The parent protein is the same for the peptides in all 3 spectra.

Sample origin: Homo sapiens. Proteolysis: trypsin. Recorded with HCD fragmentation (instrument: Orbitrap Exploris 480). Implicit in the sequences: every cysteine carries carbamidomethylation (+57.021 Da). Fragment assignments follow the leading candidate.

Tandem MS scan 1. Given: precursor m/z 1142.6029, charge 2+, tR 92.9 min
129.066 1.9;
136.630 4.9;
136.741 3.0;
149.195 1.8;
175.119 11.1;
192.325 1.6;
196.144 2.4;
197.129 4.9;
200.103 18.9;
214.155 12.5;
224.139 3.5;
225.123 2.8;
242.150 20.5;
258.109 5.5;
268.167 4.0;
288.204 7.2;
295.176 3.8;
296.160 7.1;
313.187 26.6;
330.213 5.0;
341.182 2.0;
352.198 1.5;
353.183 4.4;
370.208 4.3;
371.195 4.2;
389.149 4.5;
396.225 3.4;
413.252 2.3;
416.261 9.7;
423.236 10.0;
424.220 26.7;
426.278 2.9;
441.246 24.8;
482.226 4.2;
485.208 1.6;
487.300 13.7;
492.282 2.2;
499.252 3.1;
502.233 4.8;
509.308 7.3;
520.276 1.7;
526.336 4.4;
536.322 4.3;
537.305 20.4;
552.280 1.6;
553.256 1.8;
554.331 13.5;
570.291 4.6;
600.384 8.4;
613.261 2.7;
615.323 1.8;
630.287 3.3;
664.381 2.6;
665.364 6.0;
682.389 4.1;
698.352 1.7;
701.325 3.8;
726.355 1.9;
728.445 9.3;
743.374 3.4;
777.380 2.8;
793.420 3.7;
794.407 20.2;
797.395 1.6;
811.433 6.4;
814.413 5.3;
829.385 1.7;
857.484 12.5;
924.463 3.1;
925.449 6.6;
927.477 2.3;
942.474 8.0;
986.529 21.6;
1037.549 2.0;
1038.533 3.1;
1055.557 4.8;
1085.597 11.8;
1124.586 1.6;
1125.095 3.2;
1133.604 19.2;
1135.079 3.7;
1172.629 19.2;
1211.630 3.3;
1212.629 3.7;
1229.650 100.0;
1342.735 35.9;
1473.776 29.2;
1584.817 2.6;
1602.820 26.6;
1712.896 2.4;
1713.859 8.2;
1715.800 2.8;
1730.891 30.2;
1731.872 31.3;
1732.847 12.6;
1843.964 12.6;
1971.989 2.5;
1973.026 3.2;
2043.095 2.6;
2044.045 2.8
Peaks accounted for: 1229.650: y11; 1342.735: y12; 1730.891: y15; 1473.776: y13; 424.220: b4-NH3; 313.187: b3; 1602.820: y14; 441.246: b4; 986.529: y8; 242.150: b2; 537.305: b5-NH3; 794.407: b7-NH3; 1133.604: precursor-H2O^2; 1172.629: y10; 200.103: int AQ; 487.300: y4; 554.331: b5; 1843.964: y16; 214.155: a2; 857.484: y7; 1085.597: y9; 175.119: y1; 423.236: b4-H2O; 416.261: y3; 728.445: y6; 600.384: y5; 1713.859: y15-NH3; 942.474: b8; 288.204: y2; 296.160: b3-NH3; 925.449: b8-NH3; 811.433: b7; 665.364: b6-NH3; 258.109: int QE; 1055.557: b9; 502.233: int IQEM; 389.149: int QEM; 353.183: int IQE-H2O; 526.336: a5; 370.208: int QIQ; 536.322: b5-H2O; 371.195: int IQE; 682.389: b6; 295.176: b3-H2O; 1212.629: y11-NH3; 793.420: b7-H2O; 224.139: b2-H2O; 1211.630: y11-H2O; 924.463: b8-H2O; 499.252: int QIQE; 1038.533: b9-NH3; 225.123: b2-NH3; 664.381: b6-H2O; 1584.817: y14-H2O; 413.252: a4; 1037.549: b9-H2O; 615.323: y11^2
Candidates, best first:
#1 QLAQIQEMIGSVEEQLAQLR: near certain, 99%

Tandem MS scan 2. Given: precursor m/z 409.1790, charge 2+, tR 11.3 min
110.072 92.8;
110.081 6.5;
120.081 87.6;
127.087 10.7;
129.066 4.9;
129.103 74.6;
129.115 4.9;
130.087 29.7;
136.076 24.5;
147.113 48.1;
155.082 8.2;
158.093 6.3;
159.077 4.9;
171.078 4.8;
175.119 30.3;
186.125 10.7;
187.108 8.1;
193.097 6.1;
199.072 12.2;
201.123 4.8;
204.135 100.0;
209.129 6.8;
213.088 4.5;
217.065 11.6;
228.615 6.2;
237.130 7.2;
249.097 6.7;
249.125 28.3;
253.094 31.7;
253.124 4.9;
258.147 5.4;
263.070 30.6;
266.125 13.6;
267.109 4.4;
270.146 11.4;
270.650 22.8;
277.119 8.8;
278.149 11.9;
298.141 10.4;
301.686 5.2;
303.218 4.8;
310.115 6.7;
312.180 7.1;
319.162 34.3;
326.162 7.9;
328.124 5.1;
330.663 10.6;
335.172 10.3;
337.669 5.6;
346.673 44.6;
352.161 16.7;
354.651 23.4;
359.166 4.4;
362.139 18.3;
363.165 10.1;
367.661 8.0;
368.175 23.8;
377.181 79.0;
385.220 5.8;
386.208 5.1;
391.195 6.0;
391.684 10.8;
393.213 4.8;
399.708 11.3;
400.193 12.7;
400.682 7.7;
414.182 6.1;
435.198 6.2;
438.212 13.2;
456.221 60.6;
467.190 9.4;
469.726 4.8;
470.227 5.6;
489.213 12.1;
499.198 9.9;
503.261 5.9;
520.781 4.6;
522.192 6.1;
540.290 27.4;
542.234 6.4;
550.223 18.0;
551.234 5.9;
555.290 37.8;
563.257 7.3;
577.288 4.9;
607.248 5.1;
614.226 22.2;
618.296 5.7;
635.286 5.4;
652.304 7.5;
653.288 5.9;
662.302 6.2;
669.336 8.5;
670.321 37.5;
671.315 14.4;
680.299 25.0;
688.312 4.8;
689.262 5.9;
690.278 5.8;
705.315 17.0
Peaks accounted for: 204.135: y2; 110.072: H immonium; 377.181: precursor-CH4SO^2; 129.103: y1-H2O; 456.221: y4; 147.113: y1; 555.290: y5; 670.321: y6; 319.162: y3; 263.070: b2; 130.087: y1-NH3; 614.226: b5; 362.139: b3; 352.161: int DVH; 438.212: y4-H2O; 199.072: b2-CH4SO; 278.149: y5^2; 186.125: y2-H2O; 298.141: b3-CH4SO; 499.198: b4; 467.190: int DVHD; 187.108: y2-NH3; 652.304: y6-H2O; 310.115: int HDG; 435.198: b4-CH4SO; 228.615: y4^2; 653.288: y6-NH3; 607.248: b6-CH4SO
Candidates, best first:
#1 M(+15.99)DVHDGK: near certain, 99%

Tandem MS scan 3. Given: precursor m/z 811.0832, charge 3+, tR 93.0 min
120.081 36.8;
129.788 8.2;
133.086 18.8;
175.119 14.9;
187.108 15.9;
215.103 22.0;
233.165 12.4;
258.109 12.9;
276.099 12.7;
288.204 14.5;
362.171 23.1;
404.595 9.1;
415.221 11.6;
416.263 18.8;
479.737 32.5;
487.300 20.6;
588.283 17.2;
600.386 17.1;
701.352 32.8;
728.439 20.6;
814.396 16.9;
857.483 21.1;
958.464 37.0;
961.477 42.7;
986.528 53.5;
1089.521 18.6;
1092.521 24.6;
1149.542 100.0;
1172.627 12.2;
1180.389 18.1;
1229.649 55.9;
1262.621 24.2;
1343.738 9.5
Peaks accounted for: 1229.649: y11; 986.528: y8; 958.464: b8; 857.483: y7; 728.439: y6; 487.300: y4; 416.263: y3; 1089.521: b9; 588.283: b5; 600.386: y5; 187.108: int SV; 175.119: y1; 288.204: y2; 258.109: int QE; 276.099: b2; 1172.627: y10
Candidates, best first:
#1 M(+15.99)QLAQIQEMIGSVEEQLAQLR: near certain, 99%

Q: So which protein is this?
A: Keratin, type I cytoskeletal 14 (KRT14, P02533).

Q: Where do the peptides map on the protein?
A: MQLAQIQEMIGSVEEQLAQLR (368-388), QLAQIQEMIGSVEEQLAQLR (369-388), MDVHDGK (453-459).

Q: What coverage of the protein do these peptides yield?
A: They account for 28 of the protein's 472 residues (6%).